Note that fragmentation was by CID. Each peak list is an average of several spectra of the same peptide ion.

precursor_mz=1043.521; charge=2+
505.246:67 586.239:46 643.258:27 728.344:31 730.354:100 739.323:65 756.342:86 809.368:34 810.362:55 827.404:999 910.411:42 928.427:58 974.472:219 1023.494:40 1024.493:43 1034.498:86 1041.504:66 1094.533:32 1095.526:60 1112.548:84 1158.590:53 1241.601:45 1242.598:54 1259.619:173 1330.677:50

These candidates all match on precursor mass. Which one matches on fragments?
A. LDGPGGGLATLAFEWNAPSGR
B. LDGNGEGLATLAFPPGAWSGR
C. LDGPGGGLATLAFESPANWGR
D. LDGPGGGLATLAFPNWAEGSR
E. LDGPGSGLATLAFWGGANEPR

LDGNGEGLATLAFPPGAWSGR, listed as B. Matched b and y ions per candidate: 0 for A, 12 for B, 0 for C, 0 for D and 0 for E.

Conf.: very high
Peak annotations: 505.25 = y4, 586.24 = b6, 643.26 = b7, 728.34 = a8, 730.35 = y7, 739.32 = b8-NH3, 756.34 = b8, 809.37 = b9-H2O, 910.41 = b10-H2O, 928.43 = b10, 974.47 = y9, 1023.49 = b11-H2O, 1024.49 = b11-H2O+i, 1034.50 = prec-H2O^2, 1041.50 = b11, 1094.53 = b12-H2O, 1095.53 = b12-NH3, 1112.55 = b12, 1158.59 = y11, 1241.60 = b13-H2O, 1242.60 = b13-H2O+i, 1259.62 = b13, 1330.68 = y13